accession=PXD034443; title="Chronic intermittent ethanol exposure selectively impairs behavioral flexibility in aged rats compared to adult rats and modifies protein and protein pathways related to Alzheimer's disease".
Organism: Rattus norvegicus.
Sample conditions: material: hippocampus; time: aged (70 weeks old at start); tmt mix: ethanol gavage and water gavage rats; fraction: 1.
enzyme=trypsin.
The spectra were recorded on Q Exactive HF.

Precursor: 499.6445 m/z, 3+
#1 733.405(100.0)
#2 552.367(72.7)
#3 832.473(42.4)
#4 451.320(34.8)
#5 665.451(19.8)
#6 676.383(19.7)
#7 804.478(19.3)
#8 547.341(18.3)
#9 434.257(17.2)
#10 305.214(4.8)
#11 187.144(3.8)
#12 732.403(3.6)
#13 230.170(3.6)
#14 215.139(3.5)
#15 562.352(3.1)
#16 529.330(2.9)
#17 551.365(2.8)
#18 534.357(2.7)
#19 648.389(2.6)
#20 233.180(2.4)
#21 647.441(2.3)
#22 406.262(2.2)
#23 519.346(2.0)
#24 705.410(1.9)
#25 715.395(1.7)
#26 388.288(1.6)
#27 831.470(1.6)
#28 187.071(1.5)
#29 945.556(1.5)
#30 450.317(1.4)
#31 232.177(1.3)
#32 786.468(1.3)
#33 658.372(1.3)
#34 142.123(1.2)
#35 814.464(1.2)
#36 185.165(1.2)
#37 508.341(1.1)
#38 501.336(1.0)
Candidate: (+304.21)-ELEGVITK(+304.21)
Confidence: 99%
Calculated mass: 1495.9107 Da
Share of listed intensity explained: 93%
Cleavages seen: 7 of 7
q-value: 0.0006
Neutral mass: 1495.912 Da
Stretches of unproven order: none
Marked peaks:
#1 733.405(100.0) "b(4)"
#2 552.367(72.7) "y(2)"
#3 832.473(42.4) "b(5)"
#4 451.320(34.8) "y(1)"
#5 665.451(19.8) "y(3)"
#6 676.383(19.7) "b(3)"
#7 804.478(19.3) "a(5)"
#8 547.341(18.3) "b(2)"
#9 434.257(17.2) "b(1)"
#10 305.214(4.8) "intact tag"
#11 187.144(3.8) "int. IT-CO"
#12 732.403(3.6) "unassigned"
#13 230.170(3.6) "unassigned"
#14 215.139(3.5) "int. IT"
#15 562.352(3.1) "unassigned"
#16 529.330(2.9) "b(2)-H2O"
#17 551.365(2.8) "unassigned"
#18 534.357(2.7) "y(2)-H2O"
#19 648.389(2.6) "a(3)"
#20 233.180(2.4) "unassigned"
#21 647.441(2.3) "y(3)-H2O"
#22 406.262(2.2) "a(1)"
#23 519.346(2.0) "a(2)"
#24 705.410(1.9) "a(4)"
#25 715.395(1.7) "b(4)-H2O"
#26 388.288(1.6) "unassigned"
#27 831.470(1.6) "unassigned"
#28 187.071(1.5) "int. EG"
#29 945.556(1.5) "b(6)"
#30 450.317(1.4) "unassigned"
#31 232.177(1.3) "unassigned"
#32 786.468(1.3) "unassigned"
#33 658.372(1.3) "b(3)-H2O"
#34 142.123(1.2) "unassigned"
#35 814.464(1.2) "b(5)-H2O"
#36 185.165(1.2) "unassigned"
#37 508.341(1.1) "unassigned"
#38 501.336(1.0) "unassigned"